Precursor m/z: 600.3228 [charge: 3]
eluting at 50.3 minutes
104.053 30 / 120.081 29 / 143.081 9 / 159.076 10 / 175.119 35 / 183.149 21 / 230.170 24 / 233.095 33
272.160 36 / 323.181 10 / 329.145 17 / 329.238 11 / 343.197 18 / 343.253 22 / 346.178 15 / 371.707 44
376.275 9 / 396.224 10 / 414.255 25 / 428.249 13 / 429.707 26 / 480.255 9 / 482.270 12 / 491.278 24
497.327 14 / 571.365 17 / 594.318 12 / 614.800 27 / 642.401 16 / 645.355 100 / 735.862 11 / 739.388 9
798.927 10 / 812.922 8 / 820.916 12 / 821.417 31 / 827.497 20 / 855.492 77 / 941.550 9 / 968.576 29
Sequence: no peptide assigned
Neutral mass: 1797.947 Da

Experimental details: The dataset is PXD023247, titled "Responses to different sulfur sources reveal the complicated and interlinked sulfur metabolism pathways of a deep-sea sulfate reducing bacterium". The sample comes from Oceanidesulfovibrio marinus. Cells lysed by sonication in 8 M urea; reduced, alkylated, trypsin digested; TMT labelled, pooled; high-pH reverse-phase fractionation; nanoLC-MS/MS on Q Exactive Plus, NSI positive mode, data-dependent acquisition. Enzyme: trypsin. MS/MS on Q Exactive Plus, fragmentation by HCD.